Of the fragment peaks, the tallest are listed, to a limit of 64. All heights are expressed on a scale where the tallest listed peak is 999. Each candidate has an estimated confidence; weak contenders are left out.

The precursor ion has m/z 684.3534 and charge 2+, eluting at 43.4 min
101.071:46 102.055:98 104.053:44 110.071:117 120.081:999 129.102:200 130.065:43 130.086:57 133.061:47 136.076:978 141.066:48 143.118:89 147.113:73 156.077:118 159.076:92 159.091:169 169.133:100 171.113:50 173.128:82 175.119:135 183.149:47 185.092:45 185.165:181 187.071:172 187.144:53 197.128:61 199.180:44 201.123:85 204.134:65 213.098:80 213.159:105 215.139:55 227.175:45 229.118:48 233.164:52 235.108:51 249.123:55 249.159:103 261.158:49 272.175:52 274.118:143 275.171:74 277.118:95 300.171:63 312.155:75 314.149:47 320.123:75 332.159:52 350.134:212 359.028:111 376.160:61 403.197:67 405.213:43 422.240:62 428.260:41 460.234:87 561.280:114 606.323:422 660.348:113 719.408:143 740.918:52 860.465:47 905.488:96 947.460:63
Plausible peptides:
* GEYLWLPSFAGK | confident, 99%
PTMs: none | Molecular formula: C67H94N14O17 | Calculated mass: 1366.6921 Da | Error: +0.1 ppm | Taxon: Coprothermobacter proteolyticus | Observed mass: 1366.692 Da
Assigned peaks:
y1 +K	147.113
y2 +G	204.134
y3 +A	275.171
y4 +F	422.240
y6 +PS	606.323
y7 +L	719.408
y8 +W	905.488
b2 +GE	187.071
b3 +Y	350.134
y1-H2O	129.102
y1-NH3	130.086
y4-NH3	405.213
a2	159.076
internal PS	185.092
internal SF	235.108
internal LW-CO	272.175
internal LW	300.171
internal PSF-H2O	314.149
internal PSF	332.159
internal PSFA	403.197
Imm-E	102.055
Imm-F	120.081
Imm-Y	136.076
Imm-W	159.091

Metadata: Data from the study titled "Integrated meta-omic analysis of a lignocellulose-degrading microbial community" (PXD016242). Sample conditions: organism: SEM1b microbial consortium (Ruminiclostridium thermocellum, Coprothermobacter proteolyticus, Methanothermobacter thermautotrophicus and others); material: cells from culture; medium: spruce cellulose medium; time: 13 h. Digestion of the proteins employed trypsin. Instrument = Q Exactive; fragmentation = HCD.